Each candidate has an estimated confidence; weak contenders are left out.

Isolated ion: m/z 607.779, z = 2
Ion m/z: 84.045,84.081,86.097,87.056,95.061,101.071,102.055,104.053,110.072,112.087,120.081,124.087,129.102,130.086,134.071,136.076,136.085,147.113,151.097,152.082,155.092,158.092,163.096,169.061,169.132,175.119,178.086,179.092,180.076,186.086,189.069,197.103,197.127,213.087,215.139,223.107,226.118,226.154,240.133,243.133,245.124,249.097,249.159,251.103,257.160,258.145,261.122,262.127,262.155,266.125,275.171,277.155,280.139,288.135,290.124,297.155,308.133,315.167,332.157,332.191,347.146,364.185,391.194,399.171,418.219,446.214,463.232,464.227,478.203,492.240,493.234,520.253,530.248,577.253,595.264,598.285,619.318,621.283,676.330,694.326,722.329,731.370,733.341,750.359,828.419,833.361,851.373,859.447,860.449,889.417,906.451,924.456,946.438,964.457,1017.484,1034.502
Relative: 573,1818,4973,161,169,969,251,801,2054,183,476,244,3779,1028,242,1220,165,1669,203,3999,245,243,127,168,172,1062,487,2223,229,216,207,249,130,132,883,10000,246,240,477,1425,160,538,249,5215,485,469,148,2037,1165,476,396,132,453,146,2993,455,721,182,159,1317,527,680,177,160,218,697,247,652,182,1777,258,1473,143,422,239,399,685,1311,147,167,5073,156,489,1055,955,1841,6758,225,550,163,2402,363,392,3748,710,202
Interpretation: SYIETETESR, almost certain
Formula: C50H79N13O22 | Calculated mass: 1213.5463 Da | Bond coverage: 7 of 9 | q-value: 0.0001
Labelled peaks: imm E-H2O (84.045), imm L/I (86.097), imm E (102.055), imm R-NH3 (112.087), imm Y (136.076), y1-NH3 (158.092), y1 (175.119), IE-CO internal (215.139), a2 (223.107), IE internal (243.133), y2-NH3 (245.124), YI-CO internal (249.159), b2 (251.103), YI internal (277.155), b3 (364.185), y3 (391.194), y4 (492.240), b4 (493.234), y5 (621.283), y6 (722.329), y7-H2O (833.361), y7 (851.373), y8-H2O (946.438), y8 (964.457)

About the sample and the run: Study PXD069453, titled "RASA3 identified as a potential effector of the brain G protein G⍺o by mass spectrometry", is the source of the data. The biological source of the sample is Mus musculus. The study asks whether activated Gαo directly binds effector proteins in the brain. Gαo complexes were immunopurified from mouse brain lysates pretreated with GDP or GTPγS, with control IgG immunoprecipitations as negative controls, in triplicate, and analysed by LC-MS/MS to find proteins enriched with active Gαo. Recorded for this sample: material: whole brain lysate immunoprecipitate; treatment: control IgG IP; extract: gel plug in-gel tryptic digest. For digestion, trypsin was used. Mass spectrometer used: Q Exactive Plus.